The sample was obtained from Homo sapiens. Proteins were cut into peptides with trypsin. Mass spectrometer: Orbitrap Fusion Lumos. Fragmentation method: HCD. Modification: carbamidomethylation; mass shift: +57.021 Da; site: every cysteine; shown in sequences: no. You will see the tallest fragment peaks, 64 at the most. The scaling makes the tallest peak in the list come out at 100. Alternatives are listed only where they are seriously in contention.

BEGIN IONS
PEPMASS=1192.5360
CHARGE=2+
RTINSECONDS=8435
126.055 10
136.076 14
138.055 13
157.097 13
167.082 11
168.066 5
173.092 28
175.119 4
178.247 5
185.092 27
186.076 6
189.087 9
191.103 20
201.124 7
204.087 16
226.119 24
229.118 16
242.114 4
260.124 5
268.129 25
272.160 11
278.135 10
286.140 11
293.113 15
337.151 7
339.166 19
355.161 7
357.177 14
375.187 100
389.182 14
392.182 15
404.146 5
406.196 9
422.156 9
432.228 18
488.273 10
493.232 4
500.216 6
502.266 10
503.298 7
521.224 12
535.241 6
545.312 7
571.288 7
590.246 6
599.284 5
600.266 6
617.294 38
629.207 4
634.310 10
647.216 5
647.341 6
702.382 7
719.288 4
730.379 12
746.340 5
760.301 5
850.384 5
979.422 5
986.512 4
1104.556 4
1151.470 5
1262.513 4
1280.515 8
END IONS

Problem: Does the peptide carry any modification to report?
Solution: Modifications to report: none.

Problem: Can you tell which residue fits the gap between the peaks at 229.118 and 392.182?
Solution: Gap 163.064: tyrosine (Y), residue mass 163.063.

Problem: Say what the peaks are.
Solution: 191.103 is y2; 278.135 is y3; 375.187 is y4; 488.273 is y5; 1104.556 is y10; 229.118 is b2; 392.182 is b3; 521.224 is b4; 634.310 is b5; 850.384 is b7; 979.422 is b8; 1151.470 is b10; 1280.515 is b11; 173.092 is y2-H2O; 260.124 is y3-H2O; 357.177 is y4-H2O; 1262.513 is b11-H2O; 201.124 is a2; 493.232 is a4; 268.129 is internal PST-H2O; 286.140 is internal PST; 337.151 is internal EPQ-H2O; 355.161 is internal EPQ; 389.182 is internal PQY; 404.146 is internal EYE-H2O; 406.196 is internal YEL; 422.156 is internal EYE; 502.266 is internal PQYL; 535.241 is internal EYEL; 617.294 is internal PQYLD; 730.379 is internal PQYLDL; 136.076 is imm(Y)

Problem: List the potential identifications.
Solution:
  VEYELSEEGDEPQYLDLPSTA (confidence 99%)